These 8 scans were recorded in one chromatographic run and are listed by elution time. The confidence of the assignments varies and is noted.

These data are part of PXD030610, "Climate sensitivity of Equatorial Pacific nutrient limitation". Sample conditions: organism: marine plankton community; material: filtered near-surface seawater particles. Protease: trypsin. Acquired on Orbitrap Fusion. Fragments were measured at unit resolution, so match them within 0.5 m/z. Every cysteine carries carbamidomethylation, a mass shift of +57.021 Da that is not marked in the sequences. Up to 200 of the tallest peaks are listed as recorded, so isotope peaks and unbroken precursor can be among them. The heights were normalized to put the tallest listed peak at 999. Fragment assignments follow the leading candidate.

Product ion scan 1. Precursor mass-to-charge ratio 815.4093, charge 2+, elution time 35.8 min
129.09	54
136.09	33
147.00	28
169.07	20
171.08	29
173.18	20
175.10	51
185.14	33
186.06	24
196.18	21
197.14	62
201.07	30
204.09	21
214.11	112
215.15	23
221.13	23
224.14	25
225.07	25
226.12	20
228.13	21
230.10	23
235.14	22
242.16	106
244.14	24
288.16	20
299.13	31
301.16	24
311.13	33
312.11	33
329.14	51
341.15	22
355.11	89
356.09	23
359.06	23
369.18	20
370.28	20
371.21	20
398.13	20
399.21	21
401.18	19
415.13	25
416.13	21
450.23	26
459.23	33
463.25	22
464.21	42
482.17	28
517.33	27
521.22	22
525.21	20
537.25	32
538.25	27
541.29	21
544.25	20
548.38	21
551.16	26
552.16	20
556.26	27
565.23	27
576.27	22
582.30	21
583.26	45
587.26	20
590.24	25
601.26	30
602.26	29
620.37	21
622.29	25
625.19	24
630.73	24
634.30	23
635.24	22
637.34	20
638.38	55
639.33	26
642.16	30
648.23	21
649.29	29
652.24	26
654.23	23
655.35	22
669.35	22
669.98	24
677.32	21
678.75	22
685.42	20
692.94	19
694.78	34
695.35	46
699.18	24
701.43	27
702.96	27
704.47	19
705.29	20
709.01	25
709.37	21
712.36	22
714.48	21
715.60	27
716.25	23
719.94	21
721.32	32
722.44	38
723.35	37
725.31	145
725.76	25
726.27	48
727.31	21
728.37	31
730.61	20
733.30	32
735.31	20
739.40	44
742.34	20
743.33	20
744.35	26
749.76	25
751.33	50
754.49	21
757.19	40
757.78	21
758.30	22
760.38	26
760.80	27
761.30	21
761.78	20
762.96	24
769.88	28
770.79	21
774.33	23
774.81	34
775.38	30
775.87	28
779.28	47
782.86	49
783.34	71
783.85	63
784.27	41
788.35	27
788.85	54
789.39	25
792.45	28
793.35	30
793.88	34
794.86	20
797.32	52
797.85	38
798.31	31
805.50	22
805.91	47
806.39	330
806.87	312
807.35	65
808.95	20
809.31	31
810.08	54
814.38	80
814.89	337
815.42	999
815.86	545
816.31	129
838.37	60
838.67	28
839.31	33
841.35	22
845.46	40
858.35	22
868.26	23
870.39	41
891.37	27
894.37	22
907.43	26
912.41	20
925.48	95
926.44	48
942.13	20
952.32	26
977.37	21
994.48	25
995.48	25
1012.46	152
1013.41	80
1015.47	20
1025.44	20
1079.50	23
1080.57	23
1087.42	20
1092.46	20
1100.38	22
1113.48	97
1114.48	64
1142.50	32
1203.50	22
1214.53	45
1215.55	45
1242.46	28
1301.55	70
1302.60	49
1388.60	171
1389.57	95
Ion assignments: no ion series assigned
Putative peptide: unidentified

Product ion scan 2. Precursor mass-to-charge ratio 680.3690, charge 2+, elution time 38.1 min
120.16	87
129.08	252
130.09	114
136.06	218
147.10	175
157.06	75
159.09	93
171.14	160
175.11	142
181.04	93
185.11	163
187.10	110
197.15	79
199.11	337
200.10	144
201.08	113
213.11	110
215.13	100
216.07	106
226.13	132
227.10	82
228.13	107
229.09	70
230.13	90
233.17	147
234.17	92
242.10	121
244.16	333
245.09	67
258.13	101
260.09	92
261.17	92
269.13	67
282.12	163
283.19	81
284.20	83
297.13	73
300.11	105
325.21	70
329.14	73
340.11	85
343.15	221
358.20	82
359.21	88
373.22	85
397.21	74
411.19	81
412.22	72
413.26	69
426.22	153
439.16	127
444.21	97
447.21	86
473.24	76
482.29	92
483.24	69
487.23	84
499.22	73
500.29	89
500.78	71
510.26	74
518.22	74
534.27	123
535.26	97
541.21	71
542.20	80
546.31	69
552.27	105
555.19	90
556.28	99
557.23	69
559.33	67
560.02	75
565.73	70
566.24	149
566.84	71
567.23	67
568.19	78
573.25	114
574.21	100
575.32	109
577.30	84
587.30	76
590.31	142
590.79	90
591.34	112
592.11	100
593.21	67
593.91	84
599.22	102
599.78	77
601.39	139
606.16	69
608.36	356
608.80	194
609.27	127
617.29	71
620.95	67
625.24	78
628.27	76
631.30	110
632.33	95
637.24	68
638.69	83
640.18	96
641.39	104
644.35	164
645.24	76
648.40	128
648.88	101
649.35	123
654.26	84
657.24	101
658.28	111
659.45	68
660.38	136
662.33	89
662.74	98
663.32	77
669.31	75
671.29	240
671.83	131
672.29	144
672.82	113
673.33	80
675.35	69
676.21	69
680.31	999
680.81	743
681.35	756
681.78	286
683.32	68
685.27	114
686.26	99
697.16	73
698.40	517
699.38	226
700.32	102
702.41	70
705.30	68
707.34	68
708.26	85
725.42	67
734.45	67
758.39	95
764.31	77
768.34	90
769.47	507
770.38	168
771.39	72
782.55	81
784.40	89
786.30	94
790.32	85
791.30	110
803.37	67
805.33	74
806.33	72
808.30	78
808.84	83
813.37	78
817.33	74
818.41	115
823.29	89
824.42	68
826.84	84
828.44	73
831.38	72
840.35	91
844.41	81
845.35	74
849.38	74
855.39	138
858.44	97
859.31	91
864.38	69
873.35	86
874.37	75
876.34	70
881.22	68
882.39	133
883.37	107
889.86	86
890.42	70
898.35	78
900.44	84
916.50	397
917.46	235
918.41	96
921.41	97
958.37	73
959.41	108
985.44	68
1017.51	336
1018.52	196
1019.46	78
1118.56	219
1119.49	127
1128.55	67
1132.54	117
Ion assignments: 147.10 y1 +K; 260.09 y2 +I; 359.21 y3 +V; 487.23 y4 +Q; 601.39 y5 +N; 698.40 y6 +P; 769.47 y7 +A; 916.50 y8 +F; 1017.51 y9 +T; 1118.56 y10 +T; 608.36 y11 2+ +P; 242.10 b3 +GSP; 343.15 b4 +T; 444.21 b5 +T; 662.33 b7 +FA; 873.35 b9 +PN; 129.08 y1-H2O; 426.22 b5-H2O; 573.25 b6-H2O; 855.39 b9-H2O; 671.29 prec-H2O 2+; 120.16 immonium F; 699.38 y6 13C; 770.38 y7 13C; 917.46 y8 13C; 1018.52 y9 13C; 1119.49 y10 13C
Putative peptide: GSPTTFAPNQVIK - 99%
Calculated mass: 1358.7194 Da | Explained intensity: 23%

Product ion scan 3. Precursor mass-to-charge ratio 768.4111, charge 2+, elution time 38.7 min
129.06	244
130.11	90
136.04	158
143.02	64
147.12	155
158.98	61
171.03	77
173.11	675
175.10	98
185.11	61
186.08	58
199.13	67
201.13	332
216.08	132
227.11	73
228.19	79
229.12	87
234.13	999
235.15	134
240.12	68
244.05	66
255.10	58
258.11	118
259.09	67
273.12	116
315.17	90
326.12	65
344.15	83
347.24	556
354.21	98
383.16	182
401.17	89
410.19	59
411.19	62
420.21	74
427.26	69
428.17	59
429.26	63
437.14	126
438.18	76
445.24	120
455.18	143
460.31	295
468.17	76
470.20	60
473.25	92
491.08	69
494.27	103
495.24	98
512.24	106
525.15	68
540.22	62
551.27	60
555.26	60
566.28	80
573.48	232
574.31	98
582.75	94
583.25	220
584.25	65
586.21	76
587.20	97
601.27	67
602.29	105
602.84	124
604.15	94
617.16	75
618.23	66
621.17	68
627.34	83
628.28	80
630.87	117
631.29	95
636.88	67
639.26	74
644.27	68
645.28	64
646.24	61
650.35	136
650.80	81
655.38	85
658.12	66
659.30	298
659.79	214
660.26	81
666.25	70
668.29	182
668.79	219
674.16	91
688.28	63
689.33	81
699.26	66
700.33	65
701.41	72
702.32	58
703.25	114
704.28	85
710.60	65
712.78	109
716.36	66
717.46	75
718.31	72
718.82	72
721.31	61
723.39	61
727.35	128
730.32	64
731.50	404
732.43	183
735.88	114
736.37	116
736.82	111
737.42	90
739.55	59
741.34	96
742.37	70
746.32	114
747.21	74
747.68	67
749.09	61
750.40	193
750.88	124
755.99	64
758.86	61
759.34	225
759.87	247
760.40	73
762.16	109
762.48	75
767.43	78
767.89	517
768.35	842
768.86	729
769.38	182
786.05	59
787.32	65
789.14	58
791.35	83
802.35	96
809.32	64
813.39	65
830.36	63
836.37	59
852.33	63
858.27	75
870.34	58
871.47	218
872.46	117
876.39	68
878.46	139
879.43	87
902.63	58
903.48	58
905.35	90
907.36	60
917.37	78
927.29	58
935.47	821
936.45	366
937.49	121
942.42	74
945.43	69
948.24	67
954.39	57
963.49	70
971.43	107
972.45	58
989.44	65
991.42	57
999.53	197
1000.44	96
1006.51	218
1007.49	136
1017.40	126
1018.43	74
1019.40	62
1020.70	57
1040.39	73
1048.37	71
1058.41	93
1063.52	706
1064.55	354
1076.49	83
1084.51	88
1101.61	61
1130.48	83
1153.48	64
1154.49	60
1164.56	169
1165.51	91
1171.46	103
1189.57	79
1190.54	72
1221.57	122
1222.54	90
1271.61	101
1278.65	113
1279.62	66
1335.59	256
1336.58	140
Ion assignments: no ion series assigned
Putative peptide: no reliable match

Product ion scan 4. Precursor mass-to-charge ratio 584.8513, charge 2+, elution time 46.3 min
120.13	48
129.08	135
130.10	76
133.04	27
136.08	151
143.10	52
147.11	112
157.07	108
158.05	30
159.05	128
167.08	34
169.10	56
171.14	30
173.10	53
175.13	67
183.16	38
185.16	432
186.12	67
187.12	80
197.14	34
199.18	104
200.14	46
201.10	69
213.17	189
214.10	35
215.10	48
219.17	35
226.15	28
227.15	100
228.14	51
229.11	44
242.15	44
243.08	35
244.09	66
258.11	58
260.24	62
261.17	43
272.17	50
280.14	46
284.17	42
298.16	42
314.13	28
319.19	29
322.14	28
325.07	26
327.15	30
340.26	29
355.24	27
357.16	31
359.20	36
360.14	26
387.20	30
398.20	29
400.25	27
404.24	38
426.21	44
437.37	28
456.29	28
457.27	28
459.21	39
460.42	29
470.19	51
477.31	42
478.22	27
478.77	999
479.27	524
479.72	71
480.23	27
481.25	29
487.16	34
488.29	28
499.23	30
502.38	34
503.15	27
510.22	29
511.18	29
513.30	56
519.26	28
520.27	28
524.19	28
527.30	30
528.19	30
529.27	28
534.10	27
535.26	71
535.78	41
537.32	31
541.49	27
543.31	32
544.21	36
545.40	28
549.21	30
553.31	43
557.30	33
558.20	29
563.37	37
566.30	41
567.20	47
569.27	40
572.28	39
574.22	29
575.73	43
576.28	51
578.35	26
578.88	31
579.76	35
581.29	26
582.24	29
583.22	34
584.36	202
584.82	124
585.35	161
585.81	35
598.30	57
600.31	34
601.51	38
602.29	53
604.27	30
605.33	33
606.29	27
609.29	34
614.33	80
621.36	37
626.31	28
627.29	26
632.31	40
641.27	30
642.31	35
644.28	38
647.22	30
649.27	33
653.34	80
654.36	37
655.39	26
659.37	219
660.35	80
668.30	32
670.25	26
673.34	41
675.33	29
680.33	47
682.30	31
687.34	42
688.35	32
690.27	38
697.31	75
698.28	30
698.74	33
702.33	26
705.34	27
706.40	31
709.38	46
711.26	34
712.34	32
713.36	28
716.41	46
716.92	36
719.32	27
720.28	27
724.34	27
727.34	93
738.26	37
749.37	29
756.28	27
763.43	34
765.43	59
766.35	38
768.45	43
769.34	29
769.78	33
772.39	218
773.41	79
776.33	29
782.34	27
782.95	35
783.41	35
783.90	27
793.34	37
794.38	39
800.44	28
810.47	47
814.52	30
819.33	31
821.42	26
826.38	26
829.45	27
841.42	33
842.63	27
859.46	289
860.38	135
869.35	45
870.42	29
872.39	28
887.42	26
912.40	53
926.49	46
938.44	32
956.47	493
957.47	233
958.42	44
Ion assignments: 147.11 y1 +K; 260.24 y2 +L; 602.29 y5 +NEV; 659.37 y6 +G; 772.39 y7 +I; 859.46 y8 +S; 956.47 y9 +P; 478.77 y9 2+; 213.17 b2 +VL; 129.08 y1-H2O; 185.16 a2; 660.35 y6 13C; 773.41 y7 13C; 860.38 y8 13C; 957.47 y9 13C
Putative peptide: VLPSIGNEVLK - 99%
Calculated mass: 1167.6863 Da | Explained intensity: 31%

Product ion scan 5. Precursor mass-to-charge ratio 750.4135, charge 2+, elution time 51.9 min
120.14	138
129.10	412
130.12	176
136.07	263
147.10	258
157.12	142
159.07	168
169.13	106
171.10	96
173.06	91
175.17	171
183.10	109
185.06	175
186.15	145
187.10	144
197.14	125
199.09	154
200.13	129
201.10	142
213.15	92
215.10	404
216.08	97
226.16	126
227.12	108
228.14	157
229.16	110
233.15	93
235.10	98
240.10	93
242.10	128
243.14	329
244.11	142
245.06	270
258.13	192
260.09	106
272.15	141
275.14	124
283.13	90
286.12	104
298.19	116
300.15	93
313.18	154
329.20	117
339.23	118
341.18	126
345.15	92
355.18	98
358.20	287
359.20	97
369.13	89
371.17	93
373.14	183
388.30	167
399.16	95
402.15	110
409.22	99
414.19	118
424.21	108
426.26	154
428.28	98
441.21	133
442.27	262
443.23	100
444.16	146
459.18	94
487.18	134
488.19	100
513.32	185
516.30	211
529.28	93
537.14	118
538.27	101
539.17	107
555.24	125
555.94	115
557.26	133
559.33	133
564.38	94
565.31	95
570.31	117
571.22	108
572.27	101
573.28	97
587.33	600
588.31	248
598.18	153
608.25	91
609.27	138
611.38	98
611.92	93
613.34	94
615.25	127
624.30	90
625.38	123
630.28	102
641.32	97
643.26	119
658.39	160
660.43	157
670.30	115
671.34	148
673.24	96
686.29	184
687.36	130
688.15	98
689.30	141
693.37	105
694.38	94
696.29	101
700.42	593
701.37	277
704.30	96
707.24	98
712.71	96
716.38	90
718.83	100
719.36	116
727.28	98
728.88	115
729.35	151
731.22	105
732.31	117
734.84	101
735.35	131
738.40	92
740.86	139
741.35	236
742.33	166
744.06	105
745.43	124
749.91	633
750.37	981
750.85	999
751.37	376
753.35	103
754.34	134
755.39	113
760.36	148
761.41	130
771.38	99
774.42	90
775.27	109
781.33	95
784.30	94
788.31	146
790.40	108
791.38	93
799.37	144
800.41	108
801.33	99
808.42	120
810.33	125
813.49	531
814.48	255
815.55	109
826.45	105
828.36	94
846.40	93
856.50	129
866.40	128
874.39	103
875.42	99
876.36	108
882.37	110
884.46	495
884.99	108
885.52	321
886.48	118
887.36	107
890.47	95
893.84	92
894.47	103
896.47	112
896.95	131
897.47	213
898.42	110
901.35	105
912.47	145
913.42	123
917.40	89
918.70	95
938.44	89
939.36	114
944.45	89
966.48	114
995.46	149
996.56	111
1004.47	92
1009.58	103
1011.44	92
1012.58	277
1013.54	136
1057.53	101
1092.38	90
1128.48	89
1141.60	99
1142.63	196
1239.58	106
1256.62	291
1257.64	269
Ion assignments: no ion series assigned
Putative peptide: none found

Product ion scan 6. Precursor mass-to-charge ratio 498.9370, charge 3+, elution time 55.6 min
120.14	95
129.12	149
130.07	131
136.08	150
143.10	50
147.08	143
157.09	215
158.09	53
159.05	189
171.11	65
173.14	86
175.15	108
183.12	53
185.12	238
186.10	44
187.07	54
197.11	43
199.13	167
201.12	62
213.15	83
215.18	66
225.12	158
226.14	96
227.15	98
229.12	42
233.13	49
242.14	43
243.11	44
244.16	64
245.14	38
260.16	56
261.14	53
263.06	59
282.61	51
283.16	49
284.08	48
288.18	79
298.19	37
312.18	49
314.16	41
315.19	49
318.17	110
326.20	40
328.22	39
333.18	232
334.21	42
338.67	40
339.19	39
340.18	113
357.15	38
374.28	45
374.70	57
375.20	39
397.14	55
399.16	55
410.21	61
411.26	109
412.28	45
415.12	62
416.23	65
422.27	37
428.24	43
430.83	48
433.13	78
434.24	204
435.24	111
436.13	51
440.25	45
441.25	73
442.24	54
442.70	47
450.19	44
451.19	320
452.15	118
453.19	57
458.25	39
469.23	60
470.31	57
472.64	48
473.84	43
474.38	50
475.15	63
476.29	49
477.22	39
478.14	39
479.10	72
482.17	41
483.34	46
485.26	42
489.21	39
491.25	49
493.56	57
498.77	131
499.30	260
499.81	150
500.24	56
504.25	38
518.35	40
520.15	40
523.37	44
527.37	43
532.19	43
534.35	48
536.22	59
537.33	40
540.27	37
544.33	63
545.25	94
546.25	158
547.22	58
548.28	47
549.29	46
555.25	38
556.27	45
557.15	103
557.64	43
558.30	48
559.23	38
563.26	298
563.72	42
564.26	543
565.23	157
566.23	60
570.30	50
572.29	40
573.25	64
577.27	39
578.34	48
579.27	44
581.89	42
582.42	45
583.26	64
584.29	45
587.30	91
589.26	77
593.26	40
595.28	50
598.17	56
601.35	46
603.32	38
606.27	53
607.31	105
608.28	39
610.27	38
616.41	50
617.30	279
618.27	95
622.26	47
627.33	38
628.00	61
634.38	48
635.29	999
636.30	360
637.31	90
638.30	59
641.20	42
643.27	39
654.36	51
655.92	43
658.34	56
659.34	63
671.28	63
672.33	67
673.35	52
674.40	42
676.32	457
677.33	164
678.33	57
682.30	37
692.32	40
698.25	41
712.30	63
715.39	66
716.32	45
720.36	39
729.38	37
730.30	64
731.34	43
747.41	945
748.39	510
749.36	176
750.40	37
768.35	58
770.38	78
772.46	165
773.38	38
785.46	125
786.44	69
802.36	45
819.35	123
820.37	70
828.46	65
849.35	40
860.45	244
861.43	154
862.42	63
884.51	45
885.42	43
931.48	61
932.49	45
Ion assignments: 147.08 y1 +K; 333.18 y2 +W; 434.24 y3 +T; 563.26 y4 +E; 676.32 y5 +L; 747.41 y6 +A; 860.45 y7 +I; 931.48 y8 +A; 587.30 y10 2+ +EL; 225.12 b2 +HS; 451.19 b4 +PE; 564.26 b5 +L; 635.29 b6 +A; 318.17 b6 2+; 819.35 b8 +IA; 129.12 y1-H2O; 545.25 y4-H2O; 617.30 b6-H2O; 546.25 b5-H2O or y4-NH3; 159.05 immonium W; 452.15 b4 13C; 565.23 b5 13C; 618.27 b6-H2O 13C; 636.30 b6 13C; 677.33 y5 13C; 820.37 b8 13C; 861.43 y7 13C
Putative peptide: HSPELAIALETWK - 99%
Calculated mass: 1493.7878 Da | Explained intensity: 39%

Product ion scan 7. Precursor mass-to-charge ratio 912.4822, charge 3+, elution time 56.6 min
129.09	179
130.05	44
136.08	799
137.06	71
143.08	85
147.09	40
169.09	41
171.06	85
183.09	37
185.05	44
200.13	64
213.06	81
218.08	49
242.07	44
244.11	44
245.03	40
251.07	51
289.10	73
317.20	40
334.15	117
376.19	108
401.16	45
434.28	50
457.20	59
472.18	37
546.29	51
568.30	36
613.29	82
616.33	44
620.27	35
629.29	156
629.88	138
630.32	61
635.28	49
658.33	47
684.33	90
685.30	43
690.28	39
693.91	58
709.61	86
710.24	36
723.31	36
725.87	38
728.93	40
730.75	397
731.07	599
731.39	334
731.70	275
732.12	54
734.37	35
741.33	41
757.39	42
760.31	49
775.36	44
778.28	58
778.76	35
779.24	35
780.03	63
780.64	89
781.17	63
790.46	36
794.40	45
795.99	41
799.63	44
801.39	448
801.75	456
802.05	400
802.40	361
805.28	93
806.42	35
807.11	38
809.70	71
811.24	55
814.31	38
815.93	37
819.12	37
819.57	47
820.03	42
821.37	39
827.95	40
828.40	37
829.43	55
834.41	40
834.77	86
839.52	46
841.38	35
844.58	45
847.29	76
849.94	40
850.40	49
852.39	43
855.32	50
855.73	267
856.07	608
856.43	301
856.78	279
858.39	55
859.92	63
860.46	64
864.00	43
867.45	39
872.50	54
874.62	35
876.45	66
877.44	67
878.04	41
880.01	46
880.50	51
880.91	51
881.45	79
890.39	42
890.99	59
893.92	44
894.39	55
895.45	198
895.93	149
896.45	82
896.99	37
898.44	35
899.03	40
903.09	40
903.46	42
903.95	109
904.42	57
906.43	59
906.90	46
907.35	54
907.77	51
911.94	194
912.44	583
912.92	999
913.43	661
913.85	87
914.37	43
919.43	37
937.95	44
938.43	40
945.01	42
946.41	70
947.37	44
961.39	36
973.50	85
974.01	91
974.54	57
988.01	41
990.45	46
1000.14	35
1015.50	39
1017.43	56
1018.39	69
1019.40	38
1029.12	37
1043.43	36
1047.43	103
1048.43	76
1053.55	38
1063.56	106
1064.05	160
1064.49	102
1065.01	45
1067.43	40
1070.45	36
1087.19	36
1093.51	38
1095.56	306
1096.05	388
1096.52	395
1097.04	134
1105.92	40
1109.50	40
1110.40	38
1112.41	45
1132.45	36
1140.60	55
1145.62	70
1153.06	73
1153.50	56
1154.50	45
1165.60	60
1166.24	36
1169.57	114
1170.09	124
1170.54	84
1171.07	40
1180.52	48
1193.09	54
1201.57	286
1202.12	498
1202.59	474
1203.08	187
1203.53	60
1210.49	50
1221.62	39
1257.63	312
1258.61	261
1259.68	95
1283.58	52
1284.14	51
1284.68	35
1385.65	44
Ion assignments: no ion series assigned
Putative peptide: no reliable match

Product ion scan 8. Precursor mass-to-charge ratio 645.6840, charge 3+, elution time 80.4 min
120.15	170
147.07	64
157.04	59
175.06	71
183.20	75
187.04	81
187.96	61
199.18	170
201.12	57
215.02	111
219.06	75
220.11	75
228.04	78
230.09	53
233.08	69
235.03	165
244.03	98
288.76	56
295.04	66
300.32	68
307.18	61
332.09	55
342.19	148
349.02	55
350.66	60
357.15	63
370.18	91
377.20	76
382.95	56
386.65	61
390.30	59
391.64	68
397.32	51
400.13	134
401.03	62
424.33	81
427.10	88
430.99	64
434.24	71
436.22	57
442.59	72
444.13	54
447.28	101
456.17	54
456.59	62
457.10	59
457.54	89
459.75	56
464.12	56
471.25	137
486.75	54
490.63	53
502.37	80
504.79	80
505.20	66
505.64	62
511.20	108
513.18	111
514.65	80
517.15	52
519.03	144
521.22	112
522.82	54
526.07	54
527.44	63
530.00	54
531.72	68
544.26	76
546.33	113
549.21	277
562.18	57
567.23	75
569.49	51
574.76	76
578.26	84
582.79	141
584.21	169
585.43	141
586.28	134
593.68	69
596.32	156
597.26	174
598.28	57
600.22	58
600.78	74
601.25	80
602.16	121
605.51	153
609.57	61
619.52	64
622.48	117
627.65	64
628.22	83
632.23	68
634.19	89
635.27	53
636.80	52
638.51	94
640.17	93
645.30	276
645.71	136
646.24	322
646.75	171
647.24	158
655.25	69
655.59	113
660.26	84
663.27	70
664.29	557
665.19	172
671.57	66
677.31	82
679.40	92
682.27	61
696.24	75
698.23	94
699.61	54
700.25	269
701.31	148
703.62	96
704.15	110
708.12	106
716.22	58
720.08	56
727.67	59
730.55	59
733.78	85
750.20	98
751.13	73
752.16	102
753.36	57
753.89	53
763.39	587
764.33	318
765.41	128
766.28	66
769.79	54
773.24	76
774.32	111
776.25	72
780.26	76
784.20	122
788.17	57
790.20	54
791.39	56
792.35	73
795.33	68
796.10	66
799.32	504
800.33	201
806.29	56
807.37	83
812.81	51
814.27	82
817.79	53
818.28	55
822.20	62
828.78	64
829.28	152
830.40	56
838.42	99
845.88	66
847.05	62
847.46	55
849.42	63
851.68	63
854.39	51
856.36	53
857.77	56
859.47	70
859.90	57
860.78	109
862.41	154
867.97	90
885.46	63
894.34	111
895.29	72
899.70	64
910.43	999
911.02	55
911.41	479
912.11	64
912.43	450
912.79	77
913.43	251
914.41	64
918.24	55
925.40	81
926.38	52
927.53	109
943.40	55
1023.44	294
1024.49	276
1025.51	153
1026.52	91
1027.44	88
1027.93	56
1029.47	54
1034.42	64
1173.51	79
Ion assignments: 175.06 y1 +R; 549.21 y4 +NIF; 664.29 y5 +D; 763.39 y6 +V; 910.43 y7 +F; 1023.44 y8 +L; 215.02 b2 +DV; 700.25 b6; 799.32 b7 +V; 400.13 b7 2+; 513.18 b9 2+ +LL; 807.37 b14 2+; 567.23 b5-H2O; 682.27 b6-H2O; 187.04 a2; 120.15 immonium F; 665.19 y5 13C; 701.31 b6 13C; 764.33 y6 13C; 800.33 b7 13C
Putative peptide: DVNKQDVLLFVDNIFR - 99%
Calculated mass: 1934.0262 Da | Explained intensity: 25%